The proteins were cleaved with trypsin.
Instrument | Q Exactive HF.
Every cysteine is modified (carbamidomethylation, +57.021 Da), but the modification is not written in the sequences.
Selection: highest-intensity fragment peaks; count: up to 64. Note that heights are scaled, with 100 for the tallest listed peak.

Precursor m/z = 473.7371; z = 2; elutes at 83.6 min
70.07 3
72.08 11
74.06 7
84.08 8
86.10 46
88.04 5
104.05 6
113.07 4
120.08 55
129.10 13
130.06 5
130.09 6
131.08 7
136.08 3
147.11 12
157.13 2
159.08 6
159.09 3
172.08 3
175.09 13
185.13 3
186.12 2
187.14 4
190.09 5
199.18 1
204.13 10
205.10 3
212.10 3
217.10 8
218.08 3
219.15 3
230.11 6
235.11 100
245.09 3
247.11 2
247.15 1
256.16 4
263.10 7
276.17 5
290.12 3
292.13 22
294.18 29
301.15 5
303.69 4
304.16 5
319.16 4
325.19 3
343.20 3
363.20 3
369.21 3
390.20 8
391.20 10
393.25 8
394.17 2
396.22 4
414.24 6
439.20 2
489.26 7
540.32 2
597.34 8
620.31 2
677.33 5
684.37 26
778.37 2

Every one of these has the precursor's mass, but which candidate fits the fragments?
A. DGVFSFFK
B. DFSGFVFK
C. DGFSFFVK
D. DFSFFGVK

Answer: B, DFSGFVFK.

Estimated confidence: near certain
Fragment ions: 72.08 imm V, 84.08 imm K-NH3, 88.04 a1, 120.08 imm F, 129.10 y1-H2O, 130.09 y1-NH3, 147.11 y1, 205.10 int(GF), 219.15 int(FV-CO), 235.11 a2, 245.09 b2-H2O, 247.15 int(FV), 263.10 b2, 276.17 y2-H2O, 292.13 int(FSG), 294.18 y2, 304.16 int(GFV), 391.20 int(SGFV), 393.25 y3, 439.20 int(FSGF), 540.32 y4, 597.34 y5, 684.37 y6
Likely interfering peptide: ASAALILTGMVADGK (3+), giving 159.08 b2, 204.13 y2, 230.11 b3, 301.15 b4, 319.16 y3, 390.20 y4, 414.24 b5, 489.26 y5, 620.31 y6, 778.37 y8